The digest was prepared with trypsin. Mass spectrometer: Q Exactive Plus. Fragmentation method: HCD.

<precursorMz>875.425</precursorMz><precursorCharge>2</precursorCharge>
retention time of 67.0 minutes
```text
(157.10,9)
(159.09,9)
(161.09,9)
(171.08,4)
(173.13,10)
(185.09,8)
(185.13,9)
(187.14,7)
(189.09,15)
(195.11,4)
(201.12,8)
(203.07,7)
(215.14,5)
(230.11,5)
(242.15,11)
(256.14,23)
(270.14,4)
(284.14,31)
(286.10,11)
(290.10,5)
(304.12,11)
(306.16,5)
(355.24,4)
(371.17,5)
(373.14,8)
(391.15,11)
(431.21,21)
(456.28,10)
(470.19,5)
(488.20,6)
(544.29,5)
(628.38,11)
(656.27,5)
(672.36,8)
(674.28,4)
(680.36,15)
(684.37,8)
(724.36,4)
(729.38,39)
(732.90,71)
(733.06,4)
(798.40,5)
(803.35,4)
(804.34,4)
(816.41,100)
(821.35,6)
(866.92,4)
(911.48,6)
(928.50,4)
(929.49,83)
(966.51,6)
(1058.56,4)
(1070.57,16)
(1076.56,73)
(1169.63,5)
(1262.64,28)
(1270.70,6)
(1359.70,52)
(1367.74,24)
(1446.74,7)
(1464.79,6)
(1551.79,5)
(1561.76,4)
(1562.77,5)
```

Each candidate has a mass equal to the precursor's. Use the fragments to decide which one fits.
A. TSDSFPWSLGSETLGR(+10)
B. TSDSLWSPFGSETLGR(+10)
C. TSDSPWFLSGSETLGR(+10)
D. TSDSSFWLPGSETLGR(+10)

It's C: TSDSPWFLSGSETLGR(+10). Totals of matched b and y ions: 15 for A, 13 for B, 20 for C and 13 for D.

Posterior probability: 99%
Peak assignments: int(SP-CO) (157.10), W immonium (159.09), a2+ (161.09), b2-H2O+ (171.08), int(LS-CO) (173.13), int(SP) (185.09), y1+ (185.13), int(TL-CO) (187.14), b2+ (189.09), int(LS) (201.12), int(SD) (203.07), int(TL) (215.14), y2+ (242.15), int(PW-CO) (256.14), int(PW) (284.14), b3-H2O+ (286.10), int(SDS) (290.10), b3+ (304.12), y3+ (355.24), int(SPW) (371.17), b4-H2O+ (373.14), b4+ (391.15), int(PWF) (431.21), y4+ (456.28), b5-H2O+ (470.19), b5+ (488.20), int(PWFL) (544.29), b6-H2O+ (656.27), y6+ (672.36), b6+ (674.28), y12++ (680.36), y7+ (729.38), y8-H2O+ (798.40), y8+ (816.41), b7+ (821.35), y9-H2O+ (911.48), y9+ (929.49), y10-H2O+ (1058.56), y10+ (1076.56), y11+ (1262.64), y12+ (1359.70), y13+ (1446.74), y14+ (1561.76), y14+ iso1 (1562.77)